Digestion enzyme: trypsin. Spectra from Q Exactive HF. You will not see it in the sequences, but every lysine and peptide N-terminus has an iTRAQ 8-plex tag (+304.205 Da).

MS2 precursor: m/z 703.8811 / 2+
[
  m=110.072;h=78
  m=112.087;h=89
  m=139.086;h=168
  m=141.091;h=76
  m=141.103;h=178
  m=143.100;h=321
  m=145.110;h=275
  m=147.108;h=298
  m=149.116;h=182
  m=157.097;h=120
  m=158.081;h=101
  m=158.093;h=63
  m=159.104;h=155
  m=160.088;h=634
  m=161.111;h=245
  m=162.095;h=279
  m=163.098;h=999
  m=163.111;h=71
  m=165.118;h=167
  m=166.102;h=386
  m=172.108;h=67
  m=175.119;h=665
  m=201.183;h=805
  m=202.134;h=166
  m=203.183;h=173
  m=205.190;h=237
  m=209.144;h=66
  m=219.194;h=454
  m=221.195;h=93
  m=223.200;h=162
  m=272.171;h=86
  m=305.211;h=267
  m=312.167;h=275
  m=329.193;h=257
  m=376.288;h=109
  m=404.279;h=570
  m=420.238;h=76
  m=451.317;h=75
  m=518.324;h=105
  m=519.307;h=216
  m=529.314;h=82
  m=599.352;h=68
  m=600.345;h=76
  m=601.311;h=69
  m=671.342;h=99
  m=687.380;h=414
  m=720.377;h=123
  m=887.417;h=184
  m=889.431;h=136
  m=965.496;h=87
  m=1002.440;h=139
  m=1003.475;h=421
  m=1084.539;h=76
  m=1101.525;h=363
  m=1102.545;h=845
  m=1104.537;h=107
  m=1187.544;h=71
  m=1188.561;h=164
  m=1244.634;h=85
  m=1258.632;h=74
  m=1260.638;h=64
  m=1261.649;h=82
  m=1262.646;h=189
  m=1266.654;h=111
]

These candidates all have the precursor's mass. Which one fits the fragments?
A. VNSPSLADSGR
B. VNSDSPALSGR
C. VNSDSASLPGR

Pick C, VNSDSASLPGR.

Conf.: 0.99
Peaks accounted for:
  175.12 y1+
  329.19 y3+
  529.31 y5+
  600.35 y6+
  687.38 y7+
  889.43 y9+
  1003.48 y10+
  404.28 b1+
  518.32 b2+
  720.38 b4+
  965.50 b7+
  158.09 y1-NH3+
  312.17 y3-NH3+
  376.29 a1+
  112.09 imm R-NH3
  305.21 cleaved tag